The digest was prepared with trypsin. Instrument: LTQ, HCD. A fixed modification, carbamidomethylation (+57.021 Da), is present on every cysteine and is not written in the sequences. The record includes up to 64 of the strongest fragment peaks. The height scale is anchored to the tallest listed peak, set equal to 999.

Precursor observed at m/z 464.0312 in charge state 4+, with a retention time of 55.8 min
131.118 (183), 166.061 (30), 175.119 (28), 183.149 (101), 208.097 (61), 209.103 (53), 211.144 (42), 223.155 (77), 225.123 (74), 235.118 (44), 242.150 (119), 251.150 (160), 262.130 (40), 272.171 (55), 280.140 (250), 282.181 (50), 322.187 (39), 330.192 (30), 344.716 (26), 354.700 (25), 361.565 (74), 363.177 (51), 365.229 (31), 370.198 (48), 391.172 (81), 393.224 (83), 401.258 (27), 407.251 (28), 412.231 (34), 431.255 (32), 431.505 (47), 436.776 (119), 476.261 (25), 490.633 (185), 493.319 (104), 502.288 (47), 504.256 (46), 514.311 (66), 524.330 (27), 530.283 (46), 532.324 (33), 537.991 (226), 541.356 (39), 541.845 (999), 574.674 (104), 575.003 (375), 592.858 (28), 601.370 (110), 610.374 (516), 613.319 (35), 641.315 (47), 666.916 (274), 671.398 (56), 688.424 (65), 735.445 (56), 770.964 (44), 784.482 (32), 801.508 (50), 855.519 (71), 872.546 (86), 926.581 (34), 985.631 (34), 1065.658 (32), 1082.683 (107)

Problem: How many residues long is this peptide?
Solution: Residues: 16.

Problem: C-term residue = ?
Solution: Arginine [R].

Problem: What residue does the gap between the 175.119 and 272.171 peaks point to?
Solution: For a gap of 97.052, the match is proline (P), with residue mass 97.053.

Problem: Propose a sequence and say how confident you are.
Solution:
#1 LQAAHLHPIAIFIRPR - 99%

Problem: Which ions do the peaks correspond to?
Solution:
  175.12 y(1)+
  183.15 int(PI-CO)
  209.10 int(AH)
  211.14 int(PI)
  223.16 int(HL-CO)
  225.12 b(2)-NH3+
  235.12 int(HP)
  242.15 b(2)+
  251.15 int(HL)
  272.17 y(2)+
  280.14 int(AAH)
  282.18 int(PIA)
  322.19 int(AHL)
  344.72 y(5)++
  361.57 y(9)+++
  393.22 int(AAHL)
  401.26 y(6)++
  407.25 y(10)+++
  436.78 y(7)++
  490.63 y(12)+++
  493.32 y(8)++
  504.26 b(5)-NH3+
  514.31 y(13)+++
  524.33 y(4)-NH3+
  537.99 y(14)+++
  541.36 y(4)+
  541.85 y(9)++
  610.37 y(10)++
  666.92 y(11)++
  671.40 y(5)-NH3+
  688.42 y(5)+
  735.45 y(12)++
  770.96 y(13)++
  784.48 y(6)-NH3+
  801.51 y(6)+
  855.52 y(7)-NH3+
  872.55 y(7)+
  985.63 y(8)+
  1065.66 y(9)-NH3+
  1082.68 y(9)+